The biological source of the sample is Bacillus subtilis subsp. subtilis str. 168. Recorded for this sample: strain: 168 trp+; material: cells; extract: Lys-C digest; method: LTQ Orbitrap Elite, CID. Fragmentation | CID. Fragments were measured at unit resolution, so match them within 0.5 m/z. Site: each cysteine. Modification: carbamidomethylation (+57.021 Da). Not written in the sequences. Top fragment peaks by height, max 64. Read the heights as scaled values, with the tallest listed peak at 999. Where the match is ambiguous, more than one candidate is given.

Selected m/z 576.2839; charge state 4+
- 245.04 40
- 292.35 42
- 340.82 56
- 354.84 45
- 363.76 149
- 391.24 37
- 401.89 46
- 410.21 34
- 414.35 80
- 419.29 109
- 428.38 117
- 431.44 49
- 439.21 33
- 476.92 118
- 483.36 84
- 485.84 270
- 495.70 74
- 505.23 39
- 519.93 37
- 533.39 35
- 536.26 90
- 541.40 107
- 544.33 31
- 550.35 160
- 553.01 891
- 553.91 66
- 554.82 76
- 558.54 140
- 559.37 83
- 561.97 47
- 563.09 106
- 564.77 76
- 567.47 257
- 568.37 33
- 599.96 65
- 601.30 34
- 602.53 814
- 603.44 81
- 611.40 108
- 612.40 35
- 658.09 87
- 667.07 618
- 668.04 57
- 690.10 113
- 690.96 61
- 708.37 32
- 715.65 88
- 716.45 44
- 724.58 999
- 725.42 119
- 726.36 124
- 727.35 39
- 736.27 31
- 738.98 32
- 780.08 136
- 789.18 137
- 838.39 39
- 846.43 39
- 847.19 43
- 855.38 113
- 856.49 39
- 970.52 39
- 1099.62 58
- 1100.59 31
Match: SFRGYDEDEVNEFLAQVRK
Est. probability: 99%
Modifications: none
Formula: C101H152N28O34
Mass error: +1.7 ppm
Matched intensity: 70%
Bond coverage: 9 of 18
Source protein: Septum site-determining protein DivIVA (divIVA, P71021)
Protein positions: 16-34
Protein's organism: Bacillus subtilis
Order not fixed by the main ion series: S1-F2, G4-Y5, N11-L14, A15-K19
Peak identities: y5 601.30, y9^2 553.01, y10^2 602.53, y11^2 667.07, y12^2 724.58, y12^3 483.36, y13^2 789.18, y14^2 846.43, y17^3 690.10, b3 391.24, b5 611.40, b6 726.36, b6^2 363.76, b7 855.38, b7^2 428.38, b8 970.52, b8^2 485.84, b9^2 550.35, b10^2 599.96, y11-18^2 658.09, y12-18^2 715.65, y13-18^2 780.08, b6-18 708.37, b7-17 838.39, b9-18^2 541.40, b5+i 612.40, b6+i 727.35, b7+i 856.49